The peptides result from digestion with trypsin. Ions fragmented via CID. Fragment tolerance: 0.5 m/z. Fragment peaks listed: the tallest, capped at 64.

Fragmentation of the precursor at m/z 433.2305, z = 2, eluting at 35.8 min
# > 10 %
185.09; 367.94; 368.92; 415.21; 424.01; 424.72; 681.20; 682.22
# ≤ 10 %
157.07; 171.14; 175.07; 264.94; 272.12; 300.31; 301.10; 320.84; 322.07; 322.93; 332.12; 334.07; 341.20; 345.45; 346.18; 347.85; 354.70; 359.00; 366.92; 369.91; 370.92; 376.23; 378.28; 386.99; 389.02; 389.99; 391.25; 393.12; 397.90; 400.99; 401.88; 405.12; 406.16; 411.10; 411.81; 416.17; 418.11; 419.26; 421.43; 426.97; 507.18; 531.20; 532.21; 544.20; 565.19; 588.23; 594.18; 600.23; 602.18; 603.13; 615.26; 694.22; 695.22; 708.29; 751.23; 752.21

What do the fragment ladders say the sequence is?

Taking the precursor at m/z 433.2305 with its charge of 2+, we get a neutral mass of 864.446 Da.

y ions read from the C-terminal end; the starting point is water plus a proton (19.018):
y1 175.07: +156.05 = R
y2 322.07: +147.00 = F
y3 393.12: +71.05 = A
y4 507.18: +114.06 = N
y5 594.18: +87.00 = S
y6 681.20: +87.02 = S
Mass difference, last y ion to MH+: 184.25 = a gap (could be A + L/I, or P + S, in either order)

From a start of one proton (1.007), the b ions read from the N-terminal end:
b2 185.09: +184.08 = a gap (could be A + L/I, or P + S, in either order)
b3 272.12: +87.03 = S
b4 359.00: +86.88 = S
b6 544.20: +185.20 = a gap (could be A + N, or G + K/Q, in either order)
(MH+ - H2O) less the final b ion: 303.24 = a gap (could be F + R, or M(+15.99) + R, in either order)

The steps fix <184.08>SSNAFR, where a mass stands for residues that they leave open.

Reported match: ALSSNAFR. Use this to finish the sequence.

Gap 184.08 -> AL (184.121)
The whole peptide comes to 864.445 Da, against 864.446 measured.

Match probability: 99%
Peak identities: {"175.07": "y1", "322.07": "y2", "393.12": "y3", "507.18": "y4", "594.18": "y5", "681.20": "y6", "185.09": "b2", "272.12": "b3", "359.00": "b4", "544.20": "b6", "157.07": "a2 or y1-H2O", "424.01": "precursor-H2O^2+", "682.22": "y6 isotope"}